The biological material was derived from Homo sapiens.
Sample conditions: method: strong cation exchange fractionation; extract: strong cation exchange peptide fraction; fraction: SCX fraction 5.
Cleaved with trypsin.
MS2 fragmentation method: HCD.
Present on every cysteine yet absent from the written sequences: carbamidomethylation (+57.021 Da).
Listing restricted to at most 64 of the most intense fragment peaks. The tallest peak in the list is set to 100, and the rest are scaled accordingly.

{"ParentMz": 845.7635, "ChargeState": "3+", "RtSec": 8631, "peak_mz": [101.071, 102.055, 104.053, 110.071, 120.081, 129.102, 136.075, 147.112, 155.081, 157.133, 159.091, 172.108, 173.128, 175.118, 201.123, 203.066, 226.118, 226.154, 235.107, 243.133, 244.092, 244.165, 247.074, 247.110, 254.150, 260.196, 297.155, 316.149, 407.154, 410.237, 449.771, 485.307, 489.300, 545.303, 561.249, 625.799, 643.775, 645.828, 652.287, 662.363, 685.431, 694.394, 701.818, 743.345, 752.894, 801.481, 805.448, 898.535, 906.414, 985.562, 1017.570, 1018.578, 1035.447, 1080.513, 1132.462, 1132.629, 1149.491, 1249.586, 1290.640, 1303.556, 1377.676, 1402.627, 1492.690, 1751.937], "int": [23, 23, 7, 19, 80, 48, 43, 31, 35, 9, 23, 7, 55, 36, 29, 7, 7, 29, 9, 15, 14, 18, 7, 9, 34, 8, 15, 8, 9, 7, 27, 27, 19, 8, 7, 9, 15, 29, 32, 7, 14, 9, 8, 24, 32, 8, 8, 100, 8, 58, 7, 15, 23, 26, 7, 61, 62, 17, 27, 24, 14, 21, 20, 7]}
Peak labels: 147.112: y1; 260.196: y2; 489.300: y4; 801.481: y7; 898.535: y8; 449.771: y8++; 985.562: y9; 1132.629: y10; 743.345: b6; 906.414: b7; 1035.447: b8; 1149.491: b9; 1303.556: b11; 652.287: b11++; 1402.627: b12; 701.818: b12++; 129.102: y1-H2O; 1132.462: b9-NH3; 643.775: b11-NH3++; 155.081: internal PG; 235.107: internal FS; 244.092: internal EN; 254.150: internal PGV; 297.155: internal PAQ; 407.154: internal YEN; 410.237: internal PAQL; 101.071: immonium Q; 102.055: immonium E; 120.081: immonium F; 136.075: immonium Y; 159.091: immonium W
What it could be:
#1 DGDRLWYENPGVFSPAQLTQIK picked at isotope +1 | 90%
PTMs: none | Molecular formula: C115H172N30O35 | Calculated mass: 2533.2601 Da | Intensity explained: 62% | Backbone bonds with an ion: 12 of 21